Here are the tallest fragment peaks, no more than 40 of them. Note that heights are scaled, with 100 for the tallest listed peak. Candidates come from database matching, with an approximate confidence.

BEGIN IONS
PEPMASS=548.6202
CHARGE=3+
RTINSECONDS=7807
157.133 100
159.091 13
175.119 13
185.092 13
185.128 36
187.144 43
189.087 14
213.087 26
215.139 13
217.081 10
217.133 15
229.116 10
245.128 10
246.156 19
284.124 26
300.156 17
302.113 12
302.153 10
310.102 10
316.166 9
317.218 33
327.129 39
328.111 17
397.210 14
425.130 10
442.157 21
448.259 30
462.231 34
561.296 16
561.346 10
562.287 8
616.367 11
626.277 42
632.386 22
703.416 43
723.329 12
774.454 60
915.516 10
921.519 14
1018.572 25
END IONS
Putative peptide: AIDPDNPFAAALMGLK
Match confidence: 0.99
PTMs: none; Monoisotopic mass: 1642.8389 Da; Precursor mass error: -0.1 ppm; Cleavages seen: 11 of 15; Taxon: Ruegeria pomeroyi; Measured neutral mass: 1642.839 Da
Fragment annotation:
- a2, 157.133
- y8, 774.454
- y7, 703.416
- b6, 626.277
- internal PDN, 327.129
- b2, 185.128
- y3, 317.218
- y4, 448.259
- internal DP, 213.087
- y10, 1018.572
- y6, 632.386
- internal DPDN, 442.157
- b3, 300.156
- internal DPD, 328.111
- internal PF-CO, 217.133
- b4, 397.210
- y9, 921.519
- internal DP-CO, 185.092
- b7, 723.329
- y5, 561.346
- internal PF, 245.128
- internal ID, 229.116
- internal LMG, 302.153
- internal PFA, 316.166

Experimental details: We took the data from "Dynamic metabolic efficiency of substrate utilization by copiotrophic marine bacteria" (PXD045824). The study covers Alteromonas macleodii and Ruegeria pomeroyi DSS-3. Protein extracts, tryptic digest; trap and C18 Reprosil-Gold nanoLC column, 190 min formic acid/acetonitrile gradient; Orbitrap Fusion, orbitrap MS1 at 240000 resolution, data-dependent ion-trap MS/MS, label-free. Sample details: strain: DSS-3; material: cells; medium: glucose + acetate. Proteins were subjected to digestion with trypsin. Analysis was carried out on Orbitrap Fusion.